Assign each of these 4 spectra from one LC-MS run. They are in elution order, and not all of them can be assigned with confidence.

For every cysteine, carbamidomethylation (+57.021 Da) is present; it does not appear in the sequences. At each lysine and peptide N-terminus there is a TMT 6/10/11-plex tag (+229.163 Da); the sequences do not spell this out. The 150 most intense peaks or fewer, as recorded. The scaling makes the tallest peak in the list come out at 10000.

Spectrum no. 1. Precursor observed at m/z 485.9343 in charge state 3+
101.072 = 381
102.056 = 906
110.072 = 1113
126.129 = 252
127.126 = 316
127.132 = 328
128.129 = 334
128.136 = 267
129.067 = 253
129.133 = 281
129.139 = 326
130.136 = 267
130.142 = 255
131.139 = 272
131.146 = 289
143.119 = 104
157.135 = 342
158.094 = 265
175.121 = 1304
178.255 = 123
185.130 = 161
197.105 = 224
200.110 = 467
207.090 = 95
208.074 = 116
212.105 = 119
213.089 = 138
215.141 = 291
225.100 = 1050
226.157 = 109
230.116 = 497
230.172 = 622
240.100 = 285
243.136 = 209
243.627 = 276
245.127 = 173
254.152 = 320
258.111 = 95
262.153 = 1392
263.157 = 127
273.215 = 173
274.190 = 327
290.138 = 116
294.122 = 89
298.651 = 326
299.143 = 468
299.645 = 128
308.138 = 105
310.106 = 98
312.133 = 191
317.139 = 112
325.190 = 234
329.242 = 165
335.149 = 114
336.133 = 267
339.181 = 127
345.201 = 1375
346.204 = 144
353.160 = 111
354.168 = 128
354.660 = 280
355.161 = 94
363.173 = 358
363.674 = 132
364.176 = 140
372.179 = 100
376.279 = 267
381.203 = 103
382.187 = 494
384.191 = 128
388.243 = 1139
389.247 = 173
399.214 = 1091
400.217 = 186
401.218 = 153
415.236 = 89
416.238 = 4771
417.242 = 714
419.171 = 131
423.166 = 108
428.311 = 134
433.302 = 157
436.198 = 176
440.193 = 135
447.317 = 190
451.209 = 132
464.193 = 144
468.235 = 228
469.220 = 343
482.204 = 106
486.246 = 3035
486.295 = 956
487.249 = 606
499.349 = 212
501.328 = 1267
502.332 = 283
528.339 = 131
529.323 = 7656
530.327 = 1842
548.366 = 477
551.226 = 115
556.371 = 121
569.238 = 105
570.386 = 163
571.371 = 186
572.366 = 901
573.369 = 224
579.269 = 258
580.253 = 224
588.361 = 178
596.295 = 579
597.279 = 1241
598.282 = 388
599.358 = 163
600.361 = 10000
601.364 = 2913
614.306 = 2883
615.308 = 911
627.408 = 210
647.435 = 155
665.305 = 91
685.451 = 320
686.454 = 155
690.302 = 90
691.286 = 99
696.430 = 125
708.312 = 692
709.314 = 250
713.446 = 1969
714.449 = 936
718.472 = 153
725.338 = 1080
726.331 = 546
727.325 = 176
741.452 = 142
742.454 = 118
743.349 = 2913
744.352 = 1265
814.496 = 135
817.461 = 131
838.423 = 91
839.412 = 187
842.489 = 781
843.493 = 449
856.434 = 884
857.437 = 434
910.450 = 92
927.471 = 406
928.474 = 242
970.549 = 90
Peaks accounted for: y1 +R at 175.121 | y2 +S at 262.153 | y3 +H at 399.214 | y3(2+) at 200.110 | y4(2+) +S at 243.627 | y5 +Q at 614.306 | y6 +E at 743.349 | y6(2+) at 372.179 | y7 +L at 856.434 | y8 +A at 927.471 | b1 +D at 345.201 | b2 +A at 416.238 | b3 +L at 529.323 | b4 +A at 600.361 | b5 +L at 713.446 | b6 +E at 842.489 | b7 +Q at 970.549 | y1-17 at 158.094 | y2-17 at 245.127 | y3-18 at 381.203 | y3-17 at 382.187 | y4-18 at 468.235 | y4-17 at 469.220 | y5-18 at 596.295 | y5-17 at 597.279 | y5-18(2+) at 298.651 | y5-17(2+) at 299.143 | y6-18 at 725.338 | y6-18(2+) at 363.173 | y7-18 at 838.423 | y7-17 at 839.412 | y8-17 at 910.450 | a2 at 388.243 | a3 at 501.328 | a4 at 572.366 | a5 at 685.451 | a6 at 814.496 | int. AL-28 at 157.135 | int. AL at 185.130 | int. SH-28 at 197.105 | int. SH-18 at 207.090 | int. LE-28 at 215.141 | int. SH at 225.100 | int. EQ-28 at 230.116 | int. EQ-18 at 240.100 | int. LE at 243.136 | int. EQ at 258.111 | int. SHS-18 at 294.122 | int. SHS at 312.133 | int. QSH-18 at 335.149 | int. QSH at 353.160 | int. QSHS at 440.193 | int. EQSH at 482.204 | imm. Q at 101.072 | imm. E at 102.056 | imm. H at 110.072 | whole tag at 230.172 | reporter at 126.129 | reporter at 127.126 | reporter at 127.132 | reporter at 128.129 | reporter at 128.136 | reporter at 129.133 | reporter at 129.139 | reporter at 130.136 | reporter at 130.142 | reporter at 131.139 | reporter at 131.146 | y2 M+1 at 263.157 | y5-17(2+) M+1 at 299.645 | b1 M+1 at 346.204 | y6-18(2+) M+1 at 363.674 | a2 M+1 at 389.247 | y3 M+1 at 400.217 | b2 M+1 at 417.242 | a3 M+1 at 502.332 | b3 M+1 at 530.327 | a4 M+1 at 573.369 | y5-17 M+1 at 598.282 | b4 M+1 at 601.364 | y5 M+1 at 615.308 | a5 M+1 at 686.454 | b5 M+1 at 714.449 | y6 M+1 at 744.352 | b6 M+1 at 843.493 | y7 M+1 at 857.437 | y8 M+1 at 928.474
Peptide: DALALEQSHSR
Assignment confidence: 99%
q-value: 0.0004
From protein: Efflux transporter, RND family, MFP subunit (Dhaf_4678, B8FXS4)

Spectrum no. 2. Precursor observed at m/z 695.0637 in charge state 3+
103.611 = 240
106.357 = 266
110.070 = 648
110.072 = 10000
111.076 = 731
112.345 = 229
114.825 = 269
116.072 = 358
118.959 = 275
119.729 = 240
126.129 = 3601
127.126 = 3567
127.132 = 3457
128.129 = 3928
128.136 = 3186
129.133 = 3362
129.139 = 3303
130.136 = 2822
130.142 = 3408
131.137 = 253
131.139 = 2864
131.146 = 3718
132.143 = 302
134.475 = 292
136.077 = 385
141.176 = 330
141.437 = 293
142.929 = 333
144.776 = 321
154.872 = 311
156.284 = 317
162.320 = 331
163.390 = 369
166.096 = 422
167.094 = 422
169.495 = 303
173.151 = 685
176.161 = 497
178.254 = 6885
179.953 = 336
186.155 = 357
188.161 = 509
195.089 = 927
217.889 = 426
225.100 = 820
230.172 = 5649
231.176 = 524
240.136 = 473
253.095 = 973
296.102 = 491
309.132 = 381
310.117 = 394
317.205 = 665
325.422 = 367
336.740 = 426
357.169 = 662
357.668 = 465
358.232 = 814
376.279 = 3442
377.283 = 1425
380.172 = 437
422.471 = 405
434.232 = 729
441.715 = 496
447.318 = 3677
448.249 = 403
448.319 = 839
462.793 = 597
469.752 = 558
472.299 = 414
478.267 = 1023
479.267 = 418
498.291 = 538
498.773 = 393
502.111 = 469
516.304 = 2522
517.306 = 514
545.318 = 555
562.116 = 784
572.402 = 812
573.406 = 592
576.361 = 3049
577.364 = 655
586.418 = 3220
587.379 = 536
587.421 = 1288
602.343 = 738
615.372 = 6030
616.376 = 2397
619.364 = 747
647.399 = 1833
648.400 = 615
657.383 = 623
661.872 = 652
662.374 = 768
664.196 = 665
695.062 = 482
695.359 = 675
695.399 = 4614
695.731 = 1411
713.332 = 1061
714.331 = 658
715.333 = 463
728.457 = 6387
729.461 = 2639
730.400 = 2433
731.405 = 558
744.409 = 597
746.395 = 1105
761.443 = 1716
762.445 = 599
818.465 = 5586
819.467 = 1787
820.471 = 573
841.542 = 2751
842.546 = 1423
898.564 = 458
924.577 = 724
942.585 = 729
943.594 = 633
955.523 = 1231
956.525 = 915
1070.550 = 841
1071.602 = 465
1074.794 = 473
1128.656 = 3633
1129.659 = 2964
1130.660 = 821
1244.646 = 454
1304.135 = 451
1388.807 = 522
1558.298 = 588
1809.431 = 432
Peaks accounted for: y1 +K at 376.279 | y2 +A at 447.318 | y3 +E at 576.361 | y4 +A at 647.399 | y5 +N at 761.443 | y6 +G at 818.465 | y7 +H at 955.523 | y7(2+) at 478.267 | y8 +D at 1070.550 | b1 +Q at 358.232 | b3 +GT at 516.304 | b4 +V at 615.372 | b5 +I at 728.457 | b6 +I at 841.542 | b7 +T at 942.585 | b9 +AD at 1128.656 | b11(2+) +HG at 661.872 | y5-17 at 744.409 | y7-17(2+) at 469.752 | b3-18 at 498.291 | b7-18 at 924.577 | a4 at 587.379 | precursor(3+) at 695.062 | int. HG-28 at 167.094 | int. HG at 195.089 | int. DH-28 at 225.100 | int. DH at 253.095 | int. HGN at 309.132 | int. DHG at 310.117 | int. HGNA at 380.172 | imm. H at 110.072 | whole tag at 230.172 | reporter at 126.129 | reporter at 127.126 | reporter at 127.132 | reporter at 128.129 | reporter at 128.136 | reporter at 129.133 | reporter at 129.139 | reporter at 130.136 | reporter at 130.142 | reporter at 131.137 | reporter at 131.139 | reporter at 131.146 | imm. H M+1 at 111.076 | reporter M+1 at 132.143 | whole tag M+1 at 231.176 | y1 M+1 at 377.283 | y2 M+1 at 448.319 | b3 M+1 at 517.306 | y3 M+1 at 577.364 | b4 M+1 at 616.376 | y4 M+1 at 648.400 | b11(2+) M+1 at 662.374 | b5 M+1 at 729.461 | y5 M+1 at 762.445 | y6 M+1 at 819.467 | y6 M+2 at 820.471 | b6 M+1 at 842.546 | b7 M+1 at 943.594 | y7 M+1 at 956.525 | b9 M+1 at 1129.659 | b9 M+2 at 1130.660
Peptide: QGTVIITADHGNAEAK
Assignment confidence: 99%
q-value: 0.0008
From protein: 2,3-bisphosphoglycerate-independent phosphoglycerate mutase (gpmI, B8FXW0)

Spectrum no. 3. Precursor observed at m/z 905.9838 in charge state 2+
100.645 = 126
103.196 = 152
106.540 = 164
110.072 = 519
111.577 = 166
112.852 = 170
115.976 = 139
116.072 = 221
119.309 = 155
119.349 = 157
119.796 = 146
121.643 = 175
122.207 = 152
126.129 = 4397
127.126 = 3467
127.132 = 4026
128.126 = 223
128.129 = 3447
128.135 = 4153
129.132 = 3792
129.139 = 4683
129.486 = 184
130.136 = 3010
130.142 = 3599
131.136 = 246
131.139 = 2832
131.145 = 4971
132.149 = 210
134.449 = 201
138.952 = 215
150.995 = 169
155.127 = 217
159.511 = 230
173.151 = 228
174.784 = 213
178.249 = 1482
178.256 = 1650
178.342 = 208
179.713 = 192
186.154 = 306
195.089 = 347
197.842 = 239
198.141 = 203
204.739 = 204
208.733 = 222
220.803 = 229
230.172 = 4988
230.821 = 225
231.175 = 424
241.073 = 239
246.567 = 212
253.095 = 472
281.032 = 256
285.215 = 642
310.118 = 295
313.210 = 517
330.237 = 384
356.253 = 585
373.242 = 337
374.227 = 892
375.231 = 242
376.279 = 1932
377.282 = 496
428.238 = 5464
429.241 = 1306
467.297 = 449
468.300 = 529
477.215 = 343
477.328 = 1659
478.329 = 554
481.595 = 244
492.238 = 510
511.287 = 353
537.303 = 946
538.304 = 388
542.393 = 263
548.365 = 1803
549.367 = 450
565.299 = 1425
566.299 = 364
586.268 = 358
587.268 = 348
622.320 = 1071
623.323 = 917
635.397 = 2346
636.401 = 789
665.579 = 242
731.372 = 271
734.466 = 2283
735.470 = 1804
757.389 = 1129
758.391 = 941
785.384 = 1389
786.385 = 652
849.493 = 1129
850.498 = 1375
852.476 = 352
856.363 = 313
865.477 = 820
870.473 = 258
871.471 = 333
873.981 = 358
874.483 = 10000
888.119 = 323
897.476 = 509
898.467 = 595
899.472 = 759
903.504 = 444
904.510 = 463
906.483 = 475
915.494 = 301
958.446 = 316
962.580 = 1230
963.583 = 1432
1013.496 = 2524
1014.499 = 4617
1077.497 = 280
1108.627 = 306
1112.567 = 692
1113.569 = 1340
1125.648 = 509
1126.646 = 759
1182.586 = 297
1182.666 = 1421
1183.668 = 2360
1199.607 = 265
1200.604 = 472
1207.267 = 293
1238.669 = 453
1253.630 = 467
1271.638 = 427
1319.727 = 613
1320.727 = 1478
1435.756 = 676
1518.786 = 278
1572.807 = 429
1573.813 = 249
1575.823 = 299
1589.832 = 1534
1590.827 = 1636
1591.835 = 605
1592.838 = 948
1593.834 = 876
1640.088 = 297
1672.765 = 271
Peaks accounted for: y1 +K at 376.279 | y2 +T at 477.328 | y3 +A at 548.365 | y4 +S at 635.397 | y5 +V at 734.466 | y6 +D at 849.493 | y7 +L at 962.580 | y8 +Y at 1125.648 | y9 +G at 1182.666 | y10 +H at 1319.727 | b2 +M(ox)D at 492.238 | b7 at 1077.497 | y8-17 at 1108.627 | b2-64 at 428.238 | b3-64 at 565.299 | b4-64 at 622.320 | b5-64 at 785.384 | b6-64 at 898.467 | b7-64 at 1013.496 | b8-64 at 1112.567 | b9-64 at 1199.607 | precursor-64(2+) at 873.981 | precursor-17(2+) at 897.476 | imm. H at 110.072 | whole tag at 230.172 | reporter at 126.129 | reporter at 127.126 | reporter at 127.132 | reporter at 128.126 | reporter at 128.129 | reporter at 128.135 | reporter at 129.132 | reporter at 129.139 | reporter at 130.136 | reporter at 130.142 | reporter at 131.136 | reporter at 131.139 | reporter at 131.145 | reporter M+1 at 132.149 | whole tag M+1 at 231.175 | y1 M+1 at 377.282 | b2-64 M+1 at 429.241 | y2 M+1 at 478.329 | y3 M+1 at 549.367 | b3-64 M+1 at 566.299 | y4 M+1 at 636.401 | y5 M+1 at 735.470 | b5-64 M+1 at 786.385 | y7 M+1 at 963.583
Peptide: M(ox)DHGYLDVSATK
Assignment confidence: 99%
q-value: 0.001
From protein: UDP-N-acetylglucosamine 1-carboxyvinyltransferase (murA, B8FZ31)

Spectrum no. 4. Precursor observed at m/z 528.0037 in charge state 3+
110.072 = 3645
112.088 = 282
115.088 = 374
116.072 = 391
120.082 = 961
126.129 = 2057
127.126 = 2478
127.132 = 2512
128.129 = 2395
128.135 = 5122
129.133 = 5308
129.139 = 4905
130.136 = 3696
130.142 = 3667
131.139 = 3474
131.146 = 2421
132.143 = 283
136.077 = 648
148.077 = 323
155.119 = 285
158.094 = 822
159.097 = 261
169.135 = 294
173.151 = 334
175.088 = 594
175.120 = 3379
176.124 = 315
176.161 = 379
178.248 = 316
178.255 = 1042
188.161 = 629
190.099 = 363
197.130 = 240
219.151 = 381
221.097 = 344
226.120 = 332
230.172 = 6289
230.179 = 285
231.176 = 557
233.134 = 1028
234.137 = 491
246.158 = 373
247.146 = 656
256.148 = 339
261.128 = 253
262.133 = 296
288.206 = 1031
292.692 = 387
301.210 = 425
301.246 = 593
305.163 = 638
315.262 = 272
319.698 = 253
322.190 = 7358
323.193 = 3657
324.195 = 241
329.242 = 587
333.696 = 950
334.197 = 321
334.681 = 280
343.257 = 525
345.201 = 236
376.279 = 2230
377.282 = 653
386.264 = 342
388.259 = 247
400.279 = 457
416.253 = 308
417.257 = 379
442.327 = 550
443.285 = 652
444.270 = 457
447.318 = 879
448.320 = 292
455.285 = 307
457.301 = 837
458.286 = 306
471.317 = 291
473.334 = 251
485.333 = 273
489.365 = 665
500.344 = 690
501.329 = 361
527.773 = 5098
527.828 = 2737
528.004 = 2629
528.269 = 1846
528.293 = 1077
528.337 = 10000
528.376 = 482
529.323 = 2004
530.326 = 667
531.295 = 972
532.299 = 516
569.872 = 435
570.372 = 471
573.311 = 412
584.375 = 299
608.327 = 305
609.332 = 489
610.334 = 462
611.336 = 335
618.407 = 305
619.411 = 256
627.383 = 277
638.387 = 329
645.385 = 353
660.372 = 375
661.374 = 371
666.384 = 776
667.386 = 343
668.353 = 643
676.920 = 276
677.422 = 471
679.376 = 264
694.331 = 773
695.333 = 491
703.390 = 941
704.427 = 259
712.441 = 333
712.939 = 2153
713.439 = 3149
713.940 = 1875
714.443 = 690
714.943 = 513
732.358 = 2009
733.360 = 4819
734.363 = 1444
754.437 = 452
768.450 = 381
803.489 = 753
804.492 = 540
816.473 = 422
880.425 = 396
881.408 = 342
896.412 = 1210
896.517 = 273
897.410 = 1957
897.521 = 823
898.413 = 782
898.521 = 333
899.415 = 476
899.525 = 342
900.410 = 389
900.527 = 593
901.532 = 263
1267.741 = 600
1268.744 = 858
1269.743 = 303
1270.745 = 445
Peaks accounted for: y1 +K at 376.279 | y5(2+) at 569.872 | y6(2+) +D at 627.383 | b1 +V at 329.242 | b2 +D at 444.270 | b3 +E at 573.311 | a1 at 301.246 | precursor(3+) at 528.004 | imm. Y at 136.077 | whole tag at 230.172 | reporter at 126.129 | reporter at 127.126 | reporter at 127.132 | reporter at 128.129 | reporter at 128.135 | reporter at 129.133 | reporter at 129.139 | reporter at 130.136 | reporter at 130.142 | reporter at 131.139 | reporter at 131.146 | reporter M+1 at 132.143 | whole tag M+1 at 231.176 | y1 M+1 at 377.282 | y5(2+) M+1 at 570.372
Peptide: VDEIYKK
Assignment confidence: 80%
Competing matches: something unlisted 20%

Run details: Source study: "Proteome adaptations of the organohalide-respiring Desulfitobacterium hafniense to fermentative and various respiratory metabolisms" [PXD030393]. The sample originates from Desulfitobacterium hafniense DCB-2. Sample conditions: strain: DCB-2; material: cells; extract: OFF-Gel peptide fraction; fraction: 04. The digestion used trypsin. The mass spectrometer used was Orbitrap Fusion Lumos, with HCD as the fragmentation method.